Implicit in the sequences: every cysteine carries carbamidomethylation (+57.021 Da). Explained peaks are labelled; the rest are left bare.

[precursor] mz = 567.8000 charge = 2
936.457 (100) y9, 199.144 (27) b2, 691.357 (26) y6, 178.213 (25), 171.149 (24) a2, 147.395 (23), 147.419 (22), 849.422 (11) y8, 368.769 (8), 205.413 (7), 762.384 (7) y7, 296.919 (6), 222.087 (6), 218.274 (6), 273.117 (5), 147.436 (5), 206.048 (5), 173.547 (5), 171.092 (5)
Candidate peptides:
- VVSSAGTVCVR - 0.90
Mods: only the fixed ones | Chemical formula: C46H83N15O16S | Monoisotopic mass: 1133.5863 Da | Precursor mass error: -0.7 ppm | Intensity explained: 60% | Cleavages seen: 4 of 10 | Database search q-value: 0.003 | Observed mass: 1133.585 Da

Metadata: The study covers Spodoptera frugiperda and Trichoplusia ni. Sample conditions: strain: High Five; material: cells; extract: tryptic peptides, high pH reversed-phase prefractionated; method: MaxQuant Andromeda peak list, HCD FTMS. Digestion of the proteins employed trypsin. Fragment peaks have been charge-reduced to 1+ wherever their charge could be determined.